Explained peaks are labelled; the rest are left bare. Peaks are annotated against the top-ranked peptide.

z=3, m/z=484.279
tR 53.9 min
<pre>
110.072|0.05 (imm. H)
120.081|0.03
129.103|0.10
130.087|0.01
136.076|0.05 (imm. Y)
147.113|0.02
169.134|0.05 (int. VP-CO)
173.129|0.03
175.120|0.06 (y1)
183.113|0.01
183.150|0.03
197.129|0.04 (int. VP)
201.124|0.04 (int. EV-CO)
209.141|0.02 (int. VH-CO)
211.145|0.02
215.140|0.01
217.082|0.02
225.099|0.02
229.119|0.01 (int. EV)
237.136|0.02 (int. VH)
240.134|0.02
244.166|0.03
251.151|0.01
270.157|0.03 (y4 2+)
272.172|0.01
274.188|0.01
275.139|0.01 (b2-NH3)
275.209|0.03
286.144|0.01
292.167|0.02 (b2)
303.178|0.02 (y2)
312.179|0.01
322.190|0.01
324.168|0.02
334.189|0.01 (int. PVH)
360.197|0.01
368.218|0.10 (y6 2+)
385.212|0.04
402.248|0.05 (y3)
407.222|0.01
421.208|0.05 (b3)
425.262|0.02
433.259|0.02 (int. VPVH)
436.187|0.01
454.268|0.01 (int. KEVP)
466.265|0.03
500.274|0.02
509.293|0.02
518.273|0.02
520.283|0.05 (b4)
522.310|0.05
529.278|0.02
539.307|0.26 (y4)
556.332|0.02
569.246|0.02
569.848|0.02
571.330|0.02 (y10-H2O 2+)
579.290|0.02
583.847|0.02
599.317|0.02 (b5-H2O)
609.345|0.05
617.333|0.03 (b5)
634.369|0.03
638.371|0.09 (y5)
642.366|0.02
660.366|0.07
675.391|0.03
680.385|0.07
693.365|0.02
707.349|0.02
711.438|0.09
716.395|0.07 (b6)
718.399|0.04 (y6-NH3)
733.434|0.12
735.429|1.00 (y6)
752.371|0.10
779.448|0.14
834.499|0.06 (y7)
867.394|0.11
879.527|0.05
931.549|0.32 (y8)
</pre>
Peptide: YKEVPVPVHVQR, firm, 99%
Monoisotopic mass: 1449.8092 Da | Matched intensity: 60% | From protein: Alveolin domain containing intermediate filament IMC4 (BN1205_024040, A0A0F7UX90) | Protein positions: 272-283 | Organism: Toxoplasma gondii | Neutral mass: 1449.815 Da | Order not shown by the fragments: Y1-K2

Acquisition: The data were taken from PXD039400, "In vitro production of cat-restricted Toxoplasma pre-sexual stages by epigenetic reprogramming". The study covers Homo sapiens and Toxoplasma gondii RH. The study tests whether the transcription factors AP2XII-1 and AP2XI-2 repress merozoite genes in Toxoplasma tachyzoites. Human fibroblasts were infected with an RH strain in which both factors carry auxin-inducible degrons. The cells were treated with indole-3-acetic acid for 24, 32 or 48 h or mock-treated, and whole-proteome changes were measured in three biological replicates per condition. Conditions of this sample: strain: RH AP2XII-1 mAID / AP2XI-2 mAID; material: infected human foreskin fibroblast cells; genotype: AP2XII-1 and AP2XI-2 conditional double knockdown (auxin-inducible degron); treatment: indole-3-acetic acid (AP2 depletion); time: 48 h; medium: DMEM with 10% fetal bovine serum. The peptides come from proteins digested with trypsin. Data were collected on Q Exactive HF.